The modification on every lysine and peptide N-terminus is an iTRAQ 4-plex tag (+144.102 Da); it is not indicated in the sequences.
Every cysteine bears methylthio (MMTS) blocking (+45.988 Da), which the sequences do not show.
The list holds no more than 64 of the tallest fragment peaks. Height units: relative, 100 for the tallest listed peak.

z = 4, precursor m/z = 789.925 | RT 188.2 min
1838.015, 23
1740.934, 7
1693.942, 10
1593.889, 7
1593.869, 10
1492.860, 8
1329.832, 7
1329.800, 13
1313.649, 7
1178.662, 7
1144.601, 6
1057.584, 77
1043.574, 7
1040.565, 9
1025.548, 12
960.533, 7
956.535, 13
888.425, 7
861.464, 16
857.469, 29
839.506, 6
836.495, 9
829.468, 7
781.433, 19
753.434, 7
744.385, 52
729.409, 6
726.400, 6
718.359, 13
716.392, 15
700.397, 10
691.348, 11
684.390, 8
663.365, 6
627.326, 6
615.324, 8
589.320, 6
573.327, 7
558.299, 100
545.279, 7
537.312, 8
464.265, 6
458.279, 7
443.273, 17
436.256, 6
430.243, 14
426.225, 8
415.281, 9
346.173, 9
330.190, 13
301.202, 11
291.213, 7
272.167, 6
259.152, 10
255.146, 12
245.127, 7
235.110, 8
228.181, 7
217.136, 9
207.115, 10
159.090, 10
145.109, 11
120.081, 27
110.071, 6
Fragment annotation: 272.17 -> y2 +PR, 430.24 -> y4 +AS, 691.35 -> y6 +FN, 346.17 -> y6++, 861.46 -> y8 +GI, 960.53 -> y9 +V, 1057.58 -> y10 +P, 1329.80 -> y11 +K, 1492.86 -> y12 +Y, 1593.89 -> y13 +T, 1740.93 -> y14 +F, 1838.02 -> y15 +P, 259.15 -> b1 +N, 330.19 -> b2 +A, 443.27 -> b3 +L, 558.30 -> b4 +D, 744.39 -> b5 +W, 857.47 -> b6 +L, 956.54 -> b7 +V, 1043.57 -> b8 +S, 255.15 -> y2-NH3, 1040.57 -> y10-NH3, 1025.55 -> b8-H2O, 415.28 -> a3, 716.39 -> a5, 829.47 -> a6, 207.12 -> int. SF-CO, 235.11 -> int. SF, 684.39 -> int. FTYK, 120.08 -> imm F, 159.09 -> imm W, 145.11 -> cleaved tag
Ranked matches:
#1 NALDWLVSFEPFTYKPVGIFNASPR (99%)
Modified residues: only the fixed ones
Elemental formula: C145[13C]6H222N34[15N]2O38
Explained intensity: 70%
Cleavages seen: 19 of 24
Protein: NAD(P)H-dependent oxidoreductase (DN052_10355, A0A2W1KEC8)
Location: 87-111
Neutral mass: 3155.671 Da

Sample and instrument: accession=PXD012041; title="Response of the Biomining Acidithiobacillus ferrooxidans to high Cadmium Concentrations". The sample comes from Acidithiobacillus ferrooxidans ATCC 53993. Sample details: strain: ATCC 53993; material: cells; itraq mix: control (114), adapted to 100 mM CdSO4 (115), 60 min shock in 75 mM CdSO4 (116). Digest: trypsin. Measurements were performed with TripleTOF 5600 as the instrument.